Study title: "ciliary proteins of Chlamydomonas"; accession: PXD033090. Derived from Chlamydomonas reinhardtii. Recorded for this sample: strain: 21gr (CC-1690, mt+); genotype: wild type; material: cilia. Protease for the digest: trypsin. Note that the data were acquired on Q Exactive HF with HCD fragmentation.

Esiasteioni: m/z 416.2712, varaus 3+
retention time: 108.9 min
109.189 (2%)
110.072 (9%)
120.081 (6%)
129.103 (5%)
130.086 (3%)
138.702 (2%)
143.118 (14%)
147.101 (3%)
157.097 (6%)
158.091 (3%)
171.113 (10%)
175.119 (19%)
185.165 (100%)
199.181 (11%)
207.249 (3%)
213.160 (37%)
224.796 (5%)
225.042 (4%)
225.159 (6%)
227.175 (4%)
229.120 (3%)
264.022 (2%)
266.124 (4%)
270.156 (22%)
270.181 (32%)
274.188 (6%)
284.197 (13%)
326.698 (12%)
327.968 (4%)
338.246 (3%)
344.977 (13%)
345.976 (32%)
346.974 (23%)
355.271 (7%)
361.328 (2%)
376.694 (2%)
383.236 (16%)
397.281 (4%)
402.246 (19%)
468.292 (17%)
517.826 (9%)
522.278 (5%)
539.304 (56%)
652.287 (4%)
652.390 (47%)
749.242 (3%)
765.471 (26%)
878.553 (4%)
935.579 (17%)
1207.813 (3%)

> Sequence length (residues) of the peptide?
11 residues long.

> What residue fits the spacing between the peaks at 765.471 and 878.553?
The step is 113.082; leucine or isoleucine (L/I) has residue mass 113.084 and matches it.

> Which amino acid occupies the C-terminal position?
Arginine (R)

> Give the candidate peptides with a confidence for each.
VLVGLLLHQVR
Assignment confidence: secure, 99%

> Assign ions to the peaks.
{"a2+": 185.165, "y4+": 539.304, "y5+": 652.390, "b2+": 213.160, "internal LVG": 270.181, "y6+": 765.471, "y4++": 270.156, "y1+": 175.119, "y3+": 402.246, "y8+": 935.579, "y8++": 468.292, "y6++": 383.236, "internal GL-CO": 143.118, "internal GLL": 284.197, "y5++": 326.698, "internal LL-CO": 199.181, "internal GL": 171.113, "immonium H": 110.072, "y9++": 517.826, "internal VG": 157.097, "y2+": 274.188, "internal VG-CO": 129.103, "y4-NH3+": 522.278, "internal HQ": 266.124, "internal LL": 227.175, "internal GLLL": 397.281, "y7+": 878.553, "y1-NH3+": 158.091}

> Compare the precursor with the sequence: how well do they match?
theoretical_mz=416.2713; error=-0.3 ppm.